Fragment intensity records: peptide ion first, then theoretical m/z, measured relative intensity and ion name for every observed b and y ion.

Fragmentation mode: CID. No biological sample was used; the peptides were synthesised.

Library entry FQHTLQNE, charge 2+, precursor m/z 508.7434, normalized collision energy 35
148.060 (41) = y1
262.103 (612) = y2
276.134 (61) = b2
371.180 (20) = y6++
378.195 (41) = b6++
390.162 (245) = y3
413.193 (245) = b3
435.209 (469) = y7++
503.246 (163) = y4
604.294 (102) = y5
627.325 (286) = b5
741.353 (82) = y6
755.383 (1000) = b6
869.411 (224) = y7

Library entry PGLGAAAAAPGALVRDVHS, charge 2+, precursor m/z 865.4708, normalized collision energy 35
268.166 (10) = b3
342.177 (40) = y3
396.224 (40) = b5
467.261 (60) = b6
525.788 (20) = y10++
538.298 (90) = b7
609.336 (150) = b8
613.305 (50) = y5
680.373 (270) = b9
694.886 (40) = b16++
703.381 (10) = y15++
712.374 (30) = y6
731.892 (50) = y16++
744.420 (40) = b17++
777.425 (30) = b10
788.434 (30) = y17++
812.950 (720) = b18++
816.944 (20) = y18++
825.458 (40) = y7
834.447 (20) = b11
896.495 (20) = y8
905.484 (20) = b12
953.516 (40) = y9
1018.568 (20) = b13
1050.569 (1000) = y10
1117.636 (20) = b14
1121.606 (310) = y11
1192.643 (240) = y12
1263.680 (160) = y13
1273.738 (20) = b15
1334.718 (80) = y14
1388.765 (100) = b16
1405.755 (10) = y15
1462.776 (10) = y16
1487.833 (120) = b17

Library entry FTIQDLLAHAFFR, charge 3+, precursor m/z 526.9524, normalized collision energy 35
175.119 (20) = y1
249.123 (80) = b2
339.180 (20) = y5++
362.207 (10) = b3
374.698 (20) = y6++
431.240 (50) = y7++
469.256 (20) = y3
487.782 (80) = y8++
490.266 (30) = b4
540.293 (30) = y4
545.296 (120) = y9++
605.293 (10) = b5
609.325 (300) = y10++
665.867 (1000) = y11++
677.352 (30) = y5
716.391 (190) = y12++
748.389 (10) = y6
831.461 (10) = b7

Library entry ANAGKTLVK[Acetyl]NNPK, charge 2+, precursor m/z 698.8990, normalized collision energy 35
244.166 (100) = y2
257.124 (70) = b3
314.146 (50) = b4
358.208 (70) = y3
442.241 (90) = b5
472.251 (140) = y4
542.330 (90) = y9++
543.289 (130) = b6
570.840 (210) = y10++
577.320 (20) = b11++
606.359 (270) = y11++
625.846 (70) = b12++
642.357 (470) = y5
656.373 (130) = b7
663.380 (100) = y12++
741.425 (430) = y6
755.441 (180) = b8
854.509 (440) = y7
925.547 (120) = b9
955.557 (1000) = y8
1039.589 (70) = b10
1083.652 (80) = y9
1140.674 (110) = y10
1153.632 (230) = b11
1211.711 (40) = y11
1250.685 (10) = b12

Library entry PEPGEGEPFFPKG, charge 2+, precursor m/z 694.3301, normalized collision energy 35
227.103 (50) = b2
301.187 (60) = y3
448.255 (20) = y4
510.219 (20) = b5
581.282 (1000) = y11++
595.324 (10) = y5
645.804 (40) = y12++
878.441 (40) = y8
1007.483 (20) = y9
1087.473 (40) = b10
1161.557 (270) = y11

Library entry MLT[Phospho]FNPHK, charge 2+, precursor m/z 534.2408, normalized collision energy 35
245.132 (460) = b2
248.137 (40) = y4++
284.172 (150) = y2
321.672 (40) = y5++
381.224 (630) = y3
412.179 (450) = y6++
426.146 (480) = b3
461.188 (100) = b7++
468.721 (230) = y7++
495.267 (720) = y4
573.214 (90) = b4
642.336 (870) = y5
687.257 (330) = b5
784.310 (10) = b6
823.350 (1000) = y6
921.369 (310) = b7
936.434 (150) = y7

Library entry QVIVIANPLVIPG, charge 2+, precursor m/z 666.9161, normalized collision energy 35
286.176 (160) = y3
341.218 (10) = b3
440.287 (30) = b4
498.329 (10) = y5
553.371 (80) = b5
595.381 (70) = y6
624.408 (60) = b6
709.424 (40) = y7
738.451 (40) = b7
780.461 (40) = y8
893.545 (10) = y9
948.588 (20) = b9
992.614 (10) = y10
1047.656 (350) = b10
1160.740 (1000) = b11

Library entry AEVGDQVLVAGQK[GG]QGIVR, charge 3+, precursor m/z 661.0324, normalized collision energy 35
201.087 (60) = b2
274.187 (20) = y2
300.155 (30) = b3
407.748 (10) = y6++
444.293 (30) = y4
472.204 (20) = b5
500.288 (80) = y8++
535.807 (130) = y9++
572.352 (30) = y5
585.341 (80) = y10++
600.262 (10) = b6
641.883 (150) = y11++
691.417 (60) = y12++
699.331 (20) = b7
755.447 (70) = y13++
769.402 (10) = b14++
812.960 (80) = y14++
814.489 (10) = y6
841.471 (1000) = y15++
891.005 (720) = y16++
911.483 (30) = b9
982.520 (20) = b10
999.569 (20) = y8
1070.607 (20) = y9

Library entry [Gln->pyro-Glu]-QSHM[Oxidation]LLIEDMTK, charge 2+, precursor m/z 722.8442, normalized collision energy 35
248.160 (80) = y2
336.130 (290) = b3
355.171 (10) = b6++
379.201 (240) = y3
476.234 (30) = b8++
481.765 (10) = y8++
483.166 (470) = b4
494.228 (330) = y4
533.747 (50) = b9++
555.283 (20) = y9++
596.250 (610) = b5
623.271 (1000) = y5
623.812 (290) = y10++
649.791 (50) = b11++
667.328 (50) = y11++
709.334 (730) = b6
736.355 (870) = y6
822.418 (570) = b7
849.439 (770) = y7
951.460 (210) = b8
962.523 (590) = y8
1066.487 (320) = b9
1109.558 (290) = y9
1197.528 (70) = b10
1298.576 (70) = b11